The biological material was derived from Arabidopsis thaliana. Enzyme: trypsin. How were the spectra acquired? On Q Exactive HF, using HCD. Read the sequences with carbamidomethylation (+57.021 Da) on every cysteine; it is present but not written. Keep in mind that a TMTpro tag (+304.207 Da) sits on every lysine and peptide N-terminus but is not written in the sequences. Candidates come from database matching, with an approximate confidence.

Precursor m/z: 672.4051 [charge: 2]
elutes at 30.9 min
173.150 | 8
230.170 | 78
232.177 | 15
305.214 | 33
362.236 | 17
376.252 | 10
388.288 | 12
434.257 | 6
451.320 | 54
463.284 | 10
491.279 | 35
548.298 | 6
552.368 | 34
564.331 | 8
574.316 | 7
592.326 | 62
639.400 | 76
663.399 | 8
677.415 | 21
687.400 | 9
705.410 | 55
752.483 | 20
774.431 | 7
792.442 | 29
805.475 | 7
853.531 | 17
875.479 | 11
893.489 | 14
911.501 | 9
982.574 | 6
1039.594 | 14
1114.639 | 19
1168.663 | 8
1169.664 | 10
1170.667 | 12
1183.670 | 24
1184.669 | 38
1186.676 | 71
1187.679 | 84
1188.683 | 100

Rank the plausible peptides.
GETISTK [very high, 99%]

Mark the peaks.
305.21: intact tag; 362.24: b1+; 451.32: y1+; 463.28: a2+; 491.28: b2+; 552.37: y2+; 564.33: a3+; 574.32: b3-H2O+; 592.33: b3+; 639.40: y3+; 663.40: p-H2O++; 677.42: a4+; 687.40: b4-H2O+; 705.41: b4+; 752.48: y4+; 774.43: b5-H2O+; 792.44: b5+; 853.53: y5+; 875.48: b6-H2O+; 893.49: b6+; 982.57: y6+

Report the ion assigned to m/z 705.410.
That's b4+ at m/z 705.410, in other words the first 4 residues (GETI), charge 1+.

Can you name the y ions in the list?
y1, y2, y3, y4, y5 and y6.